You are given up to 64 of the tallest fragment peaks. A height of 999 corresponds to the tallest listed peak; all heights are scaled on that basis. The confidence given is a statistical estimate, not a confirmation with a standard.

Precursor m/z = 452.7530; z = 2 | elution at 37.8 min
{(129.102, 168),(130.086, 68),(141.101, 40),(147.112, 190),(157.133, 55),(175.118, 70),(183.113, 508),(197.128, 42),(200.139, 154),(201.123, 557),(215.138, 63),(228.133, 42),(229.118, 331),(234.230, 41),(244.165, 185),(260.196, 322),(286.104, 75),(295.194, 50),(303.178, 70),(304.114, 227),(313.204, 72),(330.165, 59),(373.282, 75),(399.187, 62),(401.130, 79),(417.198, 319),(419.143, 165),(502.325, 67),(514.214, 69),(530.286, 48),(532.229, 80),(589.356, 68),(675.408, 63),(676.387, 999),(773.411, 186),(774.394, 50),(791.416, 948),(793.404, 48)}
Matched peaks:
147.112	y1+ +K
260.196	y2+ +L
373.282	y3+ +L
502.325	y4+ +E
589.356	y5+ +S
676.387	y6+ +S
791.416	y7+ +D
229.118	b2+ +LD
532.229	b5+ +SSE
129.102	y1-H2O+
130.086	y1-NH3+
773.411	y7-H2O+
774.394	y7-NH3+
514.214	b5-H2O+
201.123	a2+
286.104	internal SSE-H2O
304.114	internal SSE
330.165	internal SEL
417.198	internal SSEL
419.143	internal DSSE
Hits: {"LDSSELLK": "99%"}
Modified residues: none
Molecular formula: C39H69N9O15
Monoisotopic mass: 903.4913 Da
Error: +0.1 ppm
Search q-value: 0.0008
Organism: Canis lupus
Order not shown by the fragments: none

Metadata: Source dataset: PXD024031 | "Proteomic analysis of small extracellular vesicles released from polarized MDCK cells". The sample originates from Canis lupus familiaris. Recorded for this sample: strain: MDCK; material: small extracellular vesicles (100,000 g pellet) from conditioned medium; medium: culture medium without fetal bovine serum. The protein sample was treated with trypsin for digestion. MS instrument: Q Exactive.